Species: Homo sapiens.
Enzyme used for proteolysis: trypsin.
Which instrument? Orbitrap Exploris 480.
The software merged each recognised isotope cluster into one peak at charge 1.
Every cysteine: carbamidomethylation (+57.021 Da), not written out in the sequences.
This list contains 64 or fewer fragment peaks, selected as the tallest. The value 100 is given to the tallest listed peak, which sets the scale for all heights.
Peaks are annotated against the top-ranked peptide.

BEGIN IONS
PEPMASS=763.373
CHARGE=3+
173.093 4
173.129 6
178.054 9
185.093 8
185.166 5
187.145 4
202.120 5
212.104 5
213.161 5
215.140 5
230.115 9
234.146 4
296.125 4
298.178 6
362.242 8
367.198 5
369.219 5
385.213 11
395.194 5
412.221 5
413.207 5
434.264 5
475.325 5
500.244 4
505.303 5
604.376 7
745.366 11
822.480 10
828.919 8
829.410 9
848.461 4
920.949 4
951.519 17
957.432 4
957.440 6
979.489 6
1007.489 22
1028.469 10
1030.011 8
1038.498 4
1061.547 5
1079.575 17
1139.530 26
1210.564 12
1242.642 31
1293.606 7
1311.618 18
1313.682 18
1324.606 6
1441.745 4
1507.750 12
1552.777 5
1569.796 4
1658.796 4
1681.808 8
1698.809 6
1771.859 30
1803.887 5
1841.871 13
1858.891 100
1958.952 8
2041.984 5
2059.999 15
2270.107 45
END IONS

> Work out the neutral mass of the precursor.
With 1.00728 as the proton mass, (m/z − 1.00728) × 3 = 2287.097 Da.

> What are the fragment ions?
362.242: y3, 475.325: y4, 604.376: y5, 822.480: y7, 951.519: y8, 1079.575: y9, 1242.642: y10, 1313.682: y11, 1441.745: y12, 1569.796: y13, 828.919: y14²⁺, 1771.859: y15, 1858.891: y16, 979.489: y17²⁺, 1030.011: y18²⁺, 230.115: b2, 1552.777: y13-NH3, 1841.871: y16-NH3, 920.949: y16-H2O²⁺, 2041.984: y18-NH3, 212.104: b2-H2O, 412.221: b4-H2O, 413.207: b4-NH3, 957.432: b9-H2O, 1028.469: b10-H2O, 202.120: a2

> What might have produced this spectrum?
QTTVSN(deam)SQQAYQEAFEISKK, 0.95

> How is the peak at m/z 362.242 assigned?
Assignment for m/z 362.242: y3, i.e. the last 3 residues (SKK), charge 1+.

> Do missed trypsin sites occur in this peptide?
1 in total, after K19.